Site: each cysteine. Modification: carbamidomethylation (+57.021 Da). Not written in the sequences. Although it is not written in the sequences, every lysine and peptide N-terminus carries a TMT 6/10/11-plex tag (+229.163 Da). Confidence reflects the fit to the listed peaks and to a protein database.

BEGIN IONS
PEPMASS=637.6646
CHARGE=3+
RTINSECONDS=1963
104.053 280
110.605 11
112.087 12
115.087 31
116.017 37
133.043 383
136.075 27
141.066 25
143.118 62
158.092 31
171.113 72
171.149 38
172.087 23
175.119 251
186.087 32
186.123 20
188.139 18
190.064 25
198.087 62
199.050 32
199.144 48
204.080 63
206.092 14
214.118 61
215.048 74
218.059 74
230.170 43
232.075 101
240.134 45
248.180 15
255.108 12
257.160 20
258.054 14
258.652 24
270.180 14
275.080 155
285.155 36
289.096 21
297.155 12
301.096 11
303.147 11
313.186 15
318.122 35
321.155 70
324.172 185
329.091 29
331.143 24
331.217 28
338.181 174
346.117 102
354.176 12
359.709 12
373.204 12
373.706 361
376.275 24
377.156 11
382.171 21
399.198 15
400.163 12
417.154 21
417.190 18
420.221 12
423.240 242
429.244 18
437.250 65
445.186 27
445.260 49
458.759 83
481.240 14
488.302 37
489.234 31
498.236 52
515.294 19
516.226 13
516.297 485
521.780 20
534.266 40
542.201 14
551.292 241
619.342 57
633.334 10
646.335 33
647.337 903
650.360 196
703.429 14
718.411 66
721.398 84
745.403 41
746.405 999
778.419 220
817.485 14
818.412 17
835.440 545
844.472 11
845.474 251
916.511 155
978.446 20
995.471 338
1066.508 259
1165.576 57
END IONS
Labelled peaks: 175.119 [y1+ +R], 338.181 [y2+ +Y], 437.250 [y3+ +V], 551.292 [y4+ +N], 650.360 [y5+ +V], 721.398 [y6+ +A], 778.419 [y7+ +G], 835.440 [y8+ +G], 995.471 [y9+ +C], 498.236 [y9++], 1066.508 [y10+ +A], 1165.576 [y11+ +V], 331.217 [b1+ +T], 445.260 [b2+ +N], 516.297 [b3+ +A], 647.337 [b4+ +M], 746.405 [b5+ +V], 845.474 [b6+ +V], 916.511 [b7+ +A], 158.092 [y1-NH3+], 321.155 [y2-NH3+], 420.221 [y3-NH3+], 534.266 [y4-NH3+], 633.334 [y5-NH3+], 818.412 [y8-NH3+], 978.446 [y9-NH3+], 488.302 [a3+], 619.342 [a4+], 718.411 [a5+], 143.118 [internal-VA-CO], 171.113 [internal-VA], 171.149 [internal-VV-CO], 186.087 [internal-NA], 186.123 [internal-VN-CO], 190.064 [internal-CG-CO], 199.144 [internal-VV], 204.080 [internal-AC-CO], 214.118 [internal-VN], 218.059 [internal-CG], 232.075 [internal-AC], 270.180 [internal-VVA], 275.080 [internal-CGG], 285.155 [internal-AVN], 289.096 [internal-ACG], 313.186 [internal-VNV], 331.143 [internal-VAC], 346.117 [internal-ACGG], 104.053 [immonium M], 112.087 [immonium R-NH3], 133.043 [immonium C(cam)], 136.075 [immonium Y], 230.170 [tag ion]
Hits:
  TNAMVVACGGAVNVYR | 99%
Modified residues: only the fixed ones
Calculated mass: 1909.9705 Da
Error: +0.8 ppm
Intensity explained: 80%
Bonds covered: 15 of 15
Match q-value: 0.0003
Source protein: Adenylyl-sulfate reductase subunit alpha (DQK91_00230, A0A6P1ZPA3)
Protein's organism: Oceanidesulfovibrio marinus

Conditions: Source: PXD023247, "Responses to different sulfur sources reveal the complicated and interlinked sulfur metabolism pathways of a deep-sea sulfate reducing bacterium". The sample originates from Oceanidesulfovibrio marinus. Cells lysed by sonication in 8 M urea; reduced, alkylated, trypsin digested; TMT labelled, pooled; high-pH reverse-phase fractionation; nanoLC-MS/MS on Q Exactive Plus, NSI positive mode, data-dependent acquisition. Experimental condition: run type: fraction series; strain: CS1; material: cells. Peptides were generated by digestion with trypsin. Instrument and fragmentation method: Q Exactive Plus, HCD.